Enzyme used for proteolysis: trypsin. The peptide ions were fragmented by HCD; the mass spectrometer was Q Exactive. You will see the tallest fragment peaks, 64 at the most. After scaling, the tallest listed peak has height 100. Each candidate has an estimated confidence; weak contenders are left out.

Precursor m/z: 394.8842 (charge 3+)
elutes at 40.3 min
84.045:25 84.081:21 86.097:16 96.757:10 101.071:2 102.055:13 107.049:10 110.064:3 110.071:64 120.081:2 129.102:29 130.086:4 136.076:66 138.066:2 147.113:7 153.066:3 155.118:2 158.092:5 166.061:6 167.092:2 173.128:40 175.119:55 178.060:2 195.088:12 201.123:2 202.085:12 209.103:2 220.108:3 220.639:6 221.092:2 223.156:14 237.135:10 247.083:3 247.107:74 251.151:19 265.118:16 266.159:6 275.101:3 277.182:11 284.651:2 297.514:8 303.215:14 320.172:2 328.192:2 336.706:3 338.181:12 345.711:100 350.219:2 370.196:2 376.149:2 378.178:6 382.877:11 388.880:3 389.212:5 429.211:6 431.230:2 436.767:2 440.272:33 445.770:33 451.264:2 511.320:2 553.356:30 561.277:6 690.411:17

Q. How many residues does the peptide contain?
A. It has 9 residues.

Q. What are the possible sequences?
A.
1. EYTVHLHKR, very high

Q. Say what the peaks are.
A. 175.119 y1 +R; 303.215 y2 +K; 440.272 y3 +H; 220.639 y3++; 553.356 y4 +L; 277.182 y4++; 690.411 y5 +H; 345.711 y5++; 445.770 y7++ +TV; 297.514 y7+++; 158.092 y1-NH3; 436.767 y7-H2O++; 275.101 b2-H2O; 376.149 b3-H2O; 102.055 a1; 265.118 a2; 388.880 precursor-H2O+++; 389.212 precursor-NH3+++; 173.128 internal-TV-CO; 201.123 internal-TV; 223.156 internal-HL-CO; 237.135 internal-VH; 251.151 internal-HL; 266.159 internal-HK; 320.172 internal-TVH-H2O; 338.181 internal-TVH; 350.219 internal-VHL; 451.264 internal-TVHL; 84.045 imm(E-H2O); 84.081 imm(K-NH3); 86.097 imm(L/I); 110.071 imm(H); 136.076 imm(Y)